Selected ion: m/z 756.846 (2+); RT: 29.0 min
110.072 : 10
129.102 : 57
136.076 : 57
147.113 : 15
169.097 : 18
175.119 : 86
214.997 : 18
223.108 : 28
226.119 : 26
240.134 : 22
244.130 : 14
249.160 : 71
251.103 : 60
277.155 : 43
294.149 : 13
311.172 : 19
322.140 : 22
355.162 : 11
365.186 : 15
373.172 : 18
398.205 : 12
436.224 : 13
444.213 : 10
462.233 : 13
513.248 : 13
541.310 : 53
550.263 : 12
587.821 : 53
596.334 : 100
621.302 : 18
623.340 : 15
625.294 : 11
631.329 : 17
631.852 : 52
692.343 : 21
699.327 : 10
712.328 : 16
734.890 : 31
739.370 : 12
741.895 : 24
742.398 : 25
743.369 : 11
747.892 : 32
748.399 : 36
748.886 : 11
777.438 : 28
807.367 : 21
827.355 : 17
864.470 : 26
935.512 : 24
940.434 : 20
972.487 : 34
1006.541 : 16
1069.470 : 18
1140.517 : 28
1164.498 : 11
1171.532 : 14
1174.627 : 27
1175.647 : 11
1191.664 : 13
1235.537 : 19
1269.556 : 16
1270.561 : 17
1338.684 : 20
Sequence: DKEAELDSYGGGSGK - 99%
Mods: none | Explained intensity: 23% | Bond coverage: 10 of 14 | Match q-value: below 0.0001 | Taxon: Ectocarpus siliculosus | Observed mass: 1511.677 Da | Residues whose order the peaks leave open: G10-G14
Fragment ions: 136.076 immonium Y, 129.102 y1-H2O+, 1140.517 y12+, 226.119 b2-H2O+, 940.434 y10+, 373.172 b3+, 1069.470 y11+, 1270.561 y13+ isotope, 827.355 y9+, 1269.556 y13+, 712.328 y8+, 147.113 y1+, 244.130 b2+, 462.233 y6+, 355.162 b3-H2O+, 625.294 y7+, 444.213 b4+, 699.327 y14++

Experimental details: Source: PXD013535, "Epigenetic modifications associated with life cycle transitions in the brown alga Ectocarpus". The biological source of the sample is Ectocarpus siliculosus. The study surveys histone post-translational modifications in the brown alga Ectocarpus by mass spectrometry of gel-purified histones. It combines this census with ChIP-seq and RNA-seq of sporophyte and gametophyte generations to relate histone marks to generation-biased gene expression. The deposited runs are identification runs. Recorded for this sample: strain: Ec32; material: histones from isolated nuclei; extract: acid-extracted histones, SDS-PAGE gel band, protease digest. Proteolysis: trypsin. MS/MS on Q Exactive HF-X, fragmentation by HCD.